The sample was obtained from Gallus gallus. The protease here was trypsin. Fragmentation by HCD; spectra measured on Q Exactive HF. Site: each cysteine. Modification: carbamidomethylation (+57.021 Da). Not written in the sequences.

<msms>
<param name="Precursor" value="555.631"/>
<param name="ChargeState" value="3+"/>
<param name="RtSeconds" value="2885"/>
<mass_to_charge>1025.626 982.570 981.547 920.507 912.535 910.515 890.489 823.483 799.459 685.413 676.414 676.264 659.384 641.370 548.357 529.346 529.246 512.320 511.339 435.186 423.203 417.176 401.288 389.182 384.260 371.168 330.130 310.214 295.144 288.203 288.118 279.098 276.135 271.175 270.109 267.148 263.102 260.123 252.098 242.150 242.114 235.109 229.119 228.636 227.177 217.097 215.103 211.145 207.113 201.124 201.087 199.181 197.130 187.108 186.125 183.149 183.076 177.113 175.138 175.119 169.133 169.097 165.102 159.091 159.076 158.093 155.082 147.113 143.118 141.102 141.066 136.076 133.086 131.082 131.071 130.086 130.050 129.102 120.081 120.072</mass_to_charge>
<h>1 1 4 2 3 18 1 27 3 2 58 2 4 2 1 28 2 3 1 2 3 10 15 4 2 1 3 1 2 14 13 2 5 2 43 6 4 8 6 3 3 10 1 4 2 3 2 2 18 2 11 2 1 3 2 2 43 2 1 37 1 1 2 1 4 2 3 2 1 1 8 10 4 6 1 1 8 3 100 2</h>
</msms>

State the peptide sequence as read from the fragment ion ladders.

With a charge of 3+, the precursor at m/z 555.631 amounts to 1663.871 Da as a neutral molecule.

y series, C-terminal residue first, counted from water plus a proton (19.018):
y1 175.119: +156.101 = R
y2 288.203: +113.084 = L/I
y3 401.288: +113.085 = L/I
y4 548.357: +147.069 = F
y5 685.413: +137.056 = H
y6 799.459: +114.046 = N
y7 912.535: +113.076 = L/I
y8 1025.626: +113.091 = L/I
Spacing between the final y ion and MH+: 639.25 = residues not identified by this step

From these steps alone: (639.25 Da)LLNHFLLR. Each L may be isoleucine.

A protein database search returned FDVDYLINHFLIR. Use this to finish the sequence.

Gap 639.25 -> FDVDY (639.254)
The whole peptide comes to 1663.872 Da, against 1663.871 measured.

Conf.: firm
Assignments: {"y_1": 175.119, "y_2": 288.203, "y_3": 401.288, "y_4": 548.357, "y_5": 685.413, "y_6": 799.459, "y_7": 912.535, "y_8": 1025.626, "b_2": 263.102, "y_1-NH3": 158.093, "y_2-NH3": 271.175, "y_3-NH3": 384.260, "a_2": 235.109, "internal-DVD": 330.130, "imm. F": 120.081, "imm. Y": 136.076}